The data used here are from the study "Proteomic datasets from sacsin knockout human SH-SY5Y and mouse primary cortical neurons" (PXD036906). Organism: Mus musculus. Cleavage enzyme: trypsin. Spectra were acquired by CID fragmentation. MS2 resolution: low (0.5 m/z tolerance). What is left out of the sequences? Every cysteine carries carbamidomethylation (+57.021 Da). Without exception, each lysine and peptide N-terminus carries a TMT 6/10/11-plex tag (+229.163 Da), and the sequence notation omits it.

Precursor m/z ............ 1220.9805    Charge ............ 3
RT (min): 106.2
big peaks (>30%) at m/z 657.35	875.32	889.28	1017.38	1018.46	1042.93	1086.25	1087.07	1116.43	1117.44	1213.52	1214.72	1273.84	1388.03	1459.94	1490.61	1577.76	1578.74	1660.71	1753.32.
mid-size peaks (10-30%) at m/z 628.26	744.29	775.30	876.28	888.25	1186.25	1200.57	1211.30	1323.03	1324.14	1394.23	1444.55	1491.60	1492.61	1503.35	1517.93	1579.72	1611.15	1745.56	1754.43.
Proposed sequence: LVGEFLEVTCISPTFICDHPQIMSPLAK
Chance of being right: 90%
Could also be: -
Mods: only the fixed ones; Chemical formula: C160[13C]8H268N36[15N]2O46S3; Monoisotopic mass: 3659.9171 Da; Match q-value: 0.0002; Source protein: Lysine--tRNA ligase (Kars1, Q99MN1)
Assignments: 628.26 b(4), 657.35 y(4), 744.29 y(5), 775.30 b(5), 875.32 y(6), 876.28 y(6) isotope, 888.25 b(14)++ or b(6), 1017.38 b(7), 1042.93 y(16)++, 1086.25 y(17)++, 1116.43 b(8) or y(8), 1213.52 y(9), 1214.72 y(9) isotope, 1323.03 y(21)++, 1490.61 b(11), 1491.60 b(11) isotope, 1577.76 b(12), 1578.74 b(12) isotope